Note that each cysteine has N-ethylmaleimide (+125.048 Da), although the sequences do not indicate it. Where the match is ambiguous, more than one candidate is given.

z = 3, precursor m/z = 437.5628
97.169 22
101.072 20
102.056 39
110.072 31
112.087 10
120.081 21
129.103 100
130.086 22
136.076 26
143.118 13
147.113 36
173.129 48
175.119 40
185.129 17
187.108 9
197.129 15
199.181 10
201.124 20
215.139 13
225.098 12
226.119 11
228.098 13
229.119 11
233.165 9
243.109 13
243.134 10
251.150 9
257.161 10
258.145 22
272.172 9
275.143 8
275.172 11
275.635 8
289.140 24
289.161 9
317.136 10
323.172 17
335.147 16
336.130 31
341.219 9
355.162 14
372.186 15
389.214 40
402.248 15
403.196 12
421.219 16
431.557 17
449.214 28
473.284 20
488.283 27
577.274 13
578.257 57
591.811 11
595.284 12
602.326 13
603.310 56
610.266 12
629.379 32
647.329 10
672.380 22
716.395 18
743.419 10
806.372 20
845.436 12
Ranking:
1) QSHLEIDVNQK [very high]
PTMs: none
Molecular formula: C55H91N17O20
Monoisotopic mass: 1309.6626 Da
Error: +3.0 ppm
Explained intensity: 61%
Peaks accounted for: y1-H2O = 129.103, b5-NH3 = 578.257, y5 = 603.310, y3 = 389.214, immonium E = 102.056, y1 = 147.113, immonium H = 110.072, b3-NH3 = 336.130, b4-NH3 = 449.214, y4 = 488.283, b5-H2O^2 = 289.140, y1-NH3 = 130.086, y2-NH3 = 258.145, a1 = 101.072, b7-NH3 = 806.372, internal ID-CO = 201.124, y6 = 716.395, parent-H2O^3 = 431.557, b3-H2O = 335.147, y3-NH3 = 372.186, internal LE-CO = 215.139, internal NQ = 243.109, b5-H2O = 577.274, y7 = 845.436, b5 = 595.284, b7-H2O^2 = 403.196, internal SH = 225.098, y2 = 275.172, internal ID = 229.119, y10^2 = 591.811, internal LE = 243.134, y2-H2O = 257.161, internal HL = 251.150

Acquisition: The sample originates from Drosophila melanogaster. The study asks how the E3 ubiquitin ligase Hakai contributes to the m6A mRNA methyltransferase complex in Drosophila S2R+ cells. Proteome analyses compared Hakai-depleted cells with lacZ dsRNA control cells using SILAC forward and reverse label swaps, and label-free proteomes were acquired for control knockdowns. Sample details: strain: S2R+; material: cells; genotype: control knockdown (lacZ dsRNA). Digest: trypsin. MS instrument: Q Exactive Plus | fragmentation: HCD.